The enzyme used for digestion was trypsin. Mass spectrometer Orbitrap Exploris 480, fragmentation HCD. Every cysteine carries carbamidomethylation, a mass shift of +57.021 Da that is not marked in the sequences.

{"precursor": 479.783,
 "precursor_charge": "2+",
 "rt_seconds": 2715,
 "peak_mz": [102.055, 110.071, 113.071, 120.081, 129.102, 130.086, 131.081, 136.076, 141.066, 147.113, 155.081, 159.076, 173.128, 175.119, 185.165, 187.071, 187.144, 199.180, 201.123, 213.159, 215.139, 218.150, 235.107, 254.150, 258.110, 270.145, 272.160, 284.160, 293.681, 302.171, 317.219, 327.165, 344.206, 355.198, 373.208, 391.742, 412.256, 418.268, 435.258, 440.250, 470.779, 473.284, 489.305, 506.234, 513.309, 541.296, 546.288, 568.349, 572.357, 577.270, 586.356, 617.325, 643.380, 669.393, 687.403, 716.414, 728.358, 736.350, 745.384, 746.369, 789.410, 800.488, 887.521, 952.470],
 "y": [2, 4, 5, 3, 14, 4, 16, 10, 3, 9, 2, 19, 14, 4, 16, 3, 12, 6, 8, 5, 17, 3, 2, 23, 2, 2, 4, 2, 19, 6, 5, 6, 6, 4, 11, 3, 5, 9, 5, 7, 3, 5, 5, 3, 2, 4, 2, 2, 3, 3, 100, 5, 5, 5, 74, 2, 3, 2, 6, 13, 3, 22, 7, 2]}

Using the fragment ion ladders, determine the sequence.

Precursor: m/z 479.783; charge: 2+; neutral mass: 957.551 Da.

y series, C-terminal residue first, counted from water plus a proton (19.018):
y1 147.113: +128.095 = K
y3 317.219: +170.106 = a gap (could be A + V, or G + L/I, in either order)
y4 418.268: +101.049 = T
y5 489.305: +71.037 = A
y6 586.356: +97.051 = P
y7 687.403: +101.047 = T
y8 800.488: +113.085 = L/I
y9 887.521: +87.033 = S
Mass difference, last y ion to MH+: 71.04 = A

b ions, from the N-terminus, starting at a proton (1.007):
b2 159.076: +158.069 = a gap (could be A + S, or G + T, in either order)
b3 272.160: +113.084 = L/I
b4 373.208: +101.048 = T
b6 541.296: +168.088 = a gap (could be A + P, in either order)

The steps fix ASLTPAT[gap 170.106]K, where a mass stands for residues that they leave open. L = Leu or Ile.

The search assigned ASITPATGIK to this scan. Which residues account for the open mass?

The gap of 170.106 is GI, calculated 170.106.
Whole peptide: calculated 957.549 Da, measured 957.551.

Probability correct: 0.99
Fragment assignments: 129.102 (y1-H2O), 130.086 (y1-NH3), 131.081 (a2), 141.066 (b2-H2O), 147.113 (y1), 159.076 (b2), 173.128 (internal SI-CO), 187.144 (internal IT-CO), 201.123 (internal SI), 215.139 (internal IT), 254.150 (b3-H2O), 270.145 (internal TPA), 272.160 (b3), 284.160 (internal SIT-H2O), 293.681 (y6^2), 302.171 (internal SIT), 317.219 (y3), 327.165 (internal PATG), 344.206 (y7^2), 355.198 (b4-H2O), 373.208 (b4), 391.742 (y8-H2O^2), 418.268 (y4), 435.258 (y9-H2O^2), 440.250 (internal PATGI), 470.779 (precursor-H2O^2), 489.305 (y5), 541.296 (b6), 568.349 (y6-H2O), 586.356 (y6), 669.393 (y7-H2O), 687.403 (y7), 800.488 (y8), 887.521 (y9)